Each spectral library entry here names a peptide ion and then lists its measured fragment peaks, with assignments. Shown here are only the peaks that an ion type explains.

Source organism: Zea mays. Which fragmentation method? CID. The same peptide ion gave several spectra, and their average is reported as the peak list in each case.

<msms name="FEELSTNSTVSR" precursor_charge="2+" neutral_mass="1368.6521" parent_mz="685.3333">
<mzs>243.131 249.119 259.089 277.115 378.157 406.154 462.262 491.242 519.238 549.290 606.268 611.791 663.336 676.321 746.364 764.378 834.381 851.410 946.482 964.495 1075.523 1076.502 1093.532 1222.570</mzs>
<intensities>2 8 3 23 3 42 9 6 8 15 6 4 28 9 4 44 7 100 2 44 5 3 32 3</intensities>
<ion>"EL internal" "a2" "EE internal" "b2" "a3" "b3" "y4" "a4" "b4" "y5" "b5" "y11++" "y6" "p-H2O++" "y7-H2O" "y7" "y8-NH3" "y8" "y9-H2O" "y9" "y10-H2O" "y10-NH3" "y10" "y11"</ion>
</msms>
Estimated probability: 99%

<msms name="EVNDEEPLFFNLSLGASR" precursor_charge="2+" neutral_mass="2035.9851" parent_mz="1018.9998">
<mzs>325.140 390.202 458.188 488.152 503.289 569.209 587.227 590.320 698.259 703.401 716.266 725.875 726.376 817.437 908.374 926.397 964.512 1010.482 1073.469 1111.593 1112.589 1321.726</mzs>
<intensities>18 26 14 21 15 34 21 23 24 21 100 19 19 58 11 14 33 26 24 22 28 61</intensities>
<ion>"b3-H2O" "y4" "b4" "NDEE internal" "y5" "b5-H2O" "b5" "y6" "b6-H2O" "y7" "b6" "y13++" "y13++ 13C" "y8" "b8-H2O" "b8" "y9" "p-NH3++" "b9" "y10" "y10 13C" "y12"</ion>
</msms>
Estimated probability: 99%